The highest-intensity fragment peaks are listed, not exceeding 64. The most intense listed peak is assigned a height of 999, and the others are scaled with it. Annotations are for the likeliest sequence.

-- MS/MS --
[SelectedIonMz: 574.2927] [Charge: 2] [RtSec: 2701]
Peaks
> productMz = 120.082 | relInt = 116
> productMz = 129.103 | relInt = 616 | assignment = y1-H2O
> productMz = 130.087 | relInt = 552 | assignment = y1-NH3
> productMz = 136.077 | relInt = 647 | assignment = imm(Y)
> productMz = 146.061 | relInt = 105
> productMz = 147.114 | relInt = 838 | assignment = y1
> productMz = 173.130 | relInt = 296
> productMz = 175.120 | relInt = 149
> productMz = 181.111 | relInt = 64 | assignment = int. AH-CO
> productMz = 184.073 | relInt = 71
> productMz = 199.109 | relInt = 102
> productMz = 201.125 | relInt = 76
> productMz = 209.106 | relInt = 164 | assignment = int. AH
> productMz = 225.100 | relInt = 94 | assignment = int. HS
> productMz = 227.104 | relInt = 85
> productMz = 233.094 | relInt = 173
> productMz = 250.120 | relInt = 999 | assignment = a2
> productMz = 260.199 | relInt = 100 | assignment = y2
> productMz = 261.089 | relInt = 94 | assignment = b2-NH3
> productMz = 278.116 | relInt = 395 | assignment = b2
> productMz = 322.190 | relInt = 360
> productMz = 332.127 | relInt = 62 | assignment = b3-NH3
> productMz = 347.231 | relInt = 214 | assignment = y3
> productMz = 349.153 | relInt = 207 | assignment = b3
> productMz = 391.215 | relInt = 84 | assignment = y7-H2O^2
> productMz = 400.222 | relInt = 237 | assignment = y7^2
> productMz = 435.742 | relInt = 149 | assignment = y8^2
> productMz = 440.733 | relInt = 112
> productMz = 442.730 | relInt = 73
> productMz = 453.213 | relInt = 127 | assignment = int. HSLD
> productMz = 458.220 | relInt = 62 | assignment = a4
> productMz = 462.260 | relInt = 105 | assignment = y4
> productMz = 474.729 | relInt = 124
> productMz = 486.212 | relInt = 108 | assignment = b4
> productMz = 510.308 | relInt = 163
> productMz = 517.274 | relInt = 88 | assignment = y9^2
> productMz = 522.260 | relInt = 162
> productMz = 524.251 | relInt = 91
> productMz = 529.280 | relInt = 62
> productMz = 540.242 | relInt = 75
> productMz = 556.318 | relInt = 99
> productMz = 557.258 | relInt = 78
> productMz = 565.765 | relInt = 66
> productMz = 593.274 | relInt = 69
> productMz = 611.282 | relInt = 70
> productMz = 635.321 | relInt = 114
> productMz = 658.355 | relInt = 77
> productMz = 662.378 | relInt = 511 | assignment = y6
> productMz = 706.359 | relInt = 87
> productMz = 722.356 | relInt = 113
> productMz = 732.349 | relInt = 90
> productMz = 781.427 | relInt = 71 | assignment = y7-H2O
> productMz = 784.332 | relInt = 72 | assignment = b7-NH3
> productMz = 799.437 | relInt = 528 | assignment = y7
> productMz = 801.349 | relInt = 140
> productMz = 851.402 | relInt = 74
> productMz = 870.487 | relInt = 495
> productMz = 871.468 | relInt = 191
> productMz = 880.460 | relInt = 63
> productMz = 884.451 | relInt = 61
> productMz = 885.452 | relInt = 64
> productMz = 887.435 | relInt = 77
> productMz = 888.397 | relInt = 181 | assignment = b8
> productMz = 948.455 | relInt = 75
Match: NYAHSLDSIK [very high]
Mods: none
Formula: C50H78N14O17
Theoretical neutral mass: 1146.5669 Da
Intensity explained: 62%
Backbone bonds with an ion: 8 of 9
Likely also present: SIPESLNNM[Oxidation]K, 2+, precursor 574.79. Ions: b2 201.125, y5 635.321, y6 722.356, y7 851.402, y8 948.455

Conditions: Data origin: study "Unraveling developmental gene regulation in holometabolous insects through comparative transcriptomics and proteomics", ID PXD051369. Derived from Bombyx mori. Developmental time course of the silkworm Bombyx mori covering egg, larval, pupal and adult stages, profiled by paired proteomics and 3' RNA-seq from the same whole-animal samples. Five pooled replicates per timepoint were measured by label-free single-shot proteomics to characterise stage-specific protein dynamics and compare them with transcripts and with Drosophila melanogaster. Conditions of this sample: material: whole animal; time: egg, freshly laid (white); stage: egg. Proteins were proteolysed with trypsin. Note that the data were acquired on Orbitrap Exploris 480 with HCD fragmentation.